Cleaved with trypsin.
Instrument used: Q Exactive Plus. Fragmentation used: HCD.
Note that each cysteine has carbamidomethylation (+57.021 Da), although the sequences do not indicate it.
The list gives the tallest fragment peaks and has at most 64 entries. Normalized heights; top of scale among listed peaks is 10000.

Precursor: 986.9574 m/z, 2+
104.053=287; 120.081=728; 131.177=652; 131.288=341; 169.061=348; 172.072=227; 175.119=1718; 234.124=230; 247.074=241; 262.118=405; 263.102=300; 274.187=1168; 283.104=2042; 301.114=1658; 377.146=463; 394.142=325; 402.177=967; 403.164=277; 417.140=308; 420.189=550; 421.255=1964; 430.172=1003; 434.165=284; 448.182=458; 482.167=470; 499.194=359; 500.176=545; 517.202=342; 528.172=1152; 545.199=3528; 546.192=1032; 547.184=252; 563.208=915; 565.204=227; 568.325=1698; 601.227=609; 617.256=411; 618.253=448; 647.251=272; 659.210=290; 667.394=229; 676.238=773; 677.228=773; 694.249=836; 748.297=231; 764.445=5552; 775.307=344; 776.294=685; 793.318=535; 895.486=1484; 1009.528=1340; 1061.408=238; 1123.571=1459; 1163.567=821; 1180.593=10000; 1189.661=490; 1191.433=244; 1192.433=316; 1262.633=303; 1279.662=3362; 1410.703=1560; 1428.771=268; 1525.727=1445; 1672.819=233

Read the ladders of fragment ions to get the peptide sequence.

The precursor sits at m/z 986.9574 with charge 2+, so the neutral mass is 1971.900 Da.

y ladder, read from the C-terminal end, beginning with water plus a proton (19.018):
y1 175.119: +156.101 = R
y2 274.187: +99.068 = V
y3 421.255: +147.068 = F
y4 568.325: +147.070 = F
y5 667.394: +99.069 = V
y6 764.445: +97.051 = P
y7 895.486: +131.041 = M
y8 1009.528: +114.042 = N
y9 1123.571: +114.043 = N
y10 1180.593: +57.022 = G
y11 1279.662: +99.069 = V
y12 1410.703: +131.041 = M
y13 1525.727: +115.024 = D
What is left from the last y ion to MH+: 447.18 = an unassigned stretch

b ions, from the N-terminus, starting at a proton (1.007):
b? 301.114: +300.107 = possibly H + Y, or N + W
b? 448.182: +147.068 = F
b? 563.208: +115.026 = D
b? 694.249: +131.041 = M
b? 793.318: +99.069 = V

From these steps alone: <gap 300.107>FDMVGNNMPVFFVR.

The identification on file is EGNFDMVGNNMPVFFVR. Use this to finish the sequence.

300.107: EGN, 300.107 by calculation
The peptide's calculated mass is 1971.897 Da.

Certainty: 99%
Interpreted peaks: 175.119 (y(1)); 274.187 (y(2)); 421.255 (y(3)); 568.325 (y(4)); 667.394 (y(5)); 764.445 (y(6)); 895.486 (y(7)); 1009.528 (y(8)); 1123.571 (y(9)); 1180.593 (y(10)); 1279.662 (y(11)); 1410.703 (y(12)); 1525.727 (y(13)); 301.114 (b(3)); 448.182 (b(4)); 563.208 (b(5)); 694.249 (b(6)); 793.318 (b(7)); 1163.567 (y(10)-NH3); 1262.633 (y(11)-NH3); 169.061 (b(2)-H2O); 283.104 (b(3)-H2O); 430.172 (b(4)-H2O); 545.199 (b(5)-H2O); 676.238 (b(6)-H2O); 677.228 (b(6)-NH3); 775.307 (b(7)-H2O); 776.294 (b(7)-NH3); 1061.408 (b(10)-NH3); 1192.433 (b(11)-NH3); 420.189 (a(4)); 172.072 (int GN); 234.124 (int NF-CO); 247.074 (int DM); 262.118 (int NF); 263.102 (int FD); 377.146 (int NFD); 394.142 (int FDM); 403.164 (int DMVG); 434.165 (int GNFD); 104.053 (Imm-M); 120.081 (Imm-F)